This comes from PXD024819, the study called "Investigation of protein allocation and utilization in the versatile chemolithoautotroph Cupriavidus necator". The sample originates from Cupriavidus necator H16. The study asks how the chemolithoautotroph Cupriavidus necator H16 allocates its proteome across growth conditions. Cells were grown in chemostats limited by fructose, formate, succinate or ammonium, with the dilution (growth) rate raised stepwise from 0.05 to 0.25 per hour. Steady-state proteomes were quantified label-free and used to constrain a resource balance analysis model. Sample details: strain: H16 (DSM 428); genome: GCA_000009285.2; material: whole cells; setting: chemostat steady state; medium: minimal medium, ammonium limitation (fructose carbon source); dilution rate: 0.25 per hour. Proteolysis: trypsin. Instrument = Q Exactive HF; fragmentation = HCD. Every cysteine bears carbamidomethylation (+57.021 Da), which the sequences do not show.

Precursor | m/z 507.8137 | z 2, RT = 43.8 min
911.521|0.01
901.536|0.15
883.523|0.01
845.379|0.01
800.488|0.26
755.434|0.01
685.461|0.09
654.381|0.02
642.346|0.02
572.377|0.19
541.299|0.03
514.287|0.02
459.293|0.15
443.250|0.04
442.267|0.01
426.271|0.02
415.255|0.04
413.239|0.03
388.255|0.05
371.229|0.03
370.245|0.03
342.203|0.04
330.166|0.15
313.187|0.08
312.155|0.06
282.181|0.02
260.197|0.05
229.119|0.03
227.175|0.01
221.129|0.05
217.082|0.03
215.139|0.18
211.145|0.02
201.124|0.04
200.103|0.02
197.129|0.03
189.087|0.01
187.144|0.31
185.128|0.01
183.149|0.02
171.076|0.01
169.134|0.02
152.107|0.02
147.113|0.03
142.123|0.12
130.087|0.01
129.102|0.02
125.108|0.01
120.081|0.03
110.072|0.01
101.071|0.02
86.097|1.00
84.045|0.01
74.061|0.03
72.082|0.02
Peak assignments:
- imm. L/I, 86.097
- a2+, 187.144
- y7+, 800.488
- y5+, 572.377
- b2+, 215.139
- y4+, 459.293
- b3+, 330.166
- y8+, 901.536
- y6+, 685.461
- internal IAQ, 313.187
- b3-H2O+, 312.155
- y3+, 388.255
- y2+, 260.197
- internal DII, 342.203
- internal DI-CO, 201.124
- a4+, 415.255
- b4+, 443.250
- internal DIIA, 413.239
- b2-H2O+, 197.129
- y3-NH3+, 371.229
- imm. T, 74.061
- internal TD, 217.082
- internal DI, 229.119
- y3-H2O+, 370.245
- y1+, 147.113
- internal AQ, 200.103
- internal IIAQ, 426.271
- y1-H2O+, 129.102
- imm. Q, 101.071
- internal II, 227.175
- y8-H2O+, 883.523
- internal TD-CO, 189.087
- y4-NH3+, 442.267
- imm. Q-NH3, 84.045
- internal IA, 185.128
- y1-NH3+, 130.087
- b7+, 755.434
Likeliest peptide: ITDIIAQLK [0.99]
Modified residues: none
Elemental formula: C46H83N11O14
Calculated monoisotopic mass: 1013.6121 Da
Precursor mass error: +0.7 ppm
Explained intensity: 88%
Backbone bonds with an ion: 8 of 8
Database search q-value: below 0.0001
Source protein: NAD-reducing hydrogenase HoxS subunit alpha (hoxF, P22317)
Protein positions: 141-149
Organism: Cupriavidus necator